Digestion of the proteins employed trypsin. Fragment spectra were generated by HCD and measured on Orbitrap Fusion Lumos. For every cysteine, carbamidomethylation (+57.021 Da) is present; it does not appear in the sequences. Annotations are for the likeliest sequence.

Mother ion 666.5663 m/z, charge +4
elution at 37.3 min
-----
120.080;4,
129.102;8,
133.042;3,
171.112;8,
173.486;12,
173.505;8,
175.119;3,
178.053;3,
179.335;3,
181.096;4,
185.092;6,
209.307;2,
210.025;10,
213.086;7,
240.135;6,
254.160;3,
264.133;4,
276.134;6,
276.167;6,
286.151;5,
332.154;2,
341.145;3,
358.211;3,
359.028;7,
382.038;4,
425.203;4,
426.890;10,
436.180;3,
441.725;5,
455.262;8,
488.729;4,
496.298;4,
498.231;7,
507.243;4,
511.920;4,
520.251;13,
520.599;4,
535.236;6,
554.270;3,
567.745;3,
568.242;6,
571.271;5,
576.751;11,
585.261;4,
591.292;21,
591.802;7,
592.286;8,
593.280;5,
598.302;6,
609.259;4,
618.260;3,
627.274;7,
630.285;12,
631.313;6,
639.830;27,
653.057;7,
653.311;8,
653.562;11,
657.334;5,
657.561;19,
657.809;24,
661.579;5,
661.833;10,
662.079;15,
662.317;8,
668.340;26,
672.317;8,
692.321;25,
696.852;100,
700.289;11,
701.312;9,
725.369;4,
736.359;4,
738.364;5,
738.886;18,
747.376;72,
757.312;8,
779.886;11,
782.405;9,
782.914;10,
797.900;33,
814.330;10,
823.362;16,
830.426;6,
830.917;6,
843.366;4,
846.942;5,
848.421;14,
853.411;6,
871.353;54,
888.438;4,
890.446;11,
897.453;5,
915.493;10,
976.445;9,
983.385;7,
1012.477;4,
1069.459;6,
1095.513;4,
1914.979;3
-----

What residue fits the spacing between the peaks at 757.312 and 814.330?
The separation is 57.018, consistent with glycine (G) at residue mass 57.021.

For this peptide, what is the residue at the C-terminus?
Arginine, written R.

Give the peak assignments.
175.119: y1
639.830: y12^2
426.890: y12^3
668.340: y13^2
696.852: y14^2
747.376: y15^2
797.900: y16^2
848.421: y17^2
598.302: y18^3
286.151: b2
498.231: b4
585.261: b5
700.289: b6
757.312: b7
814.330: b8
871.353: b9
436.180: b9^2
1069.459: b11
535.236: b11^2
254.160: y2-18
631.313: y12-17^2
738.364: y15-18^2
888.438: y18-17^2
576.751: b12-18^2
627.274: b13-18^2
185.092: int PD-28
213.086: int PD

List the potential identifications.
REPDSN[+0.9840]GGGPTTTGGPPAGAEEAQRPR - 98%

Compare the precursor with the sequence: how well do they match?
Theory gives m/z 666.5656; the error is then +1.1 ppm.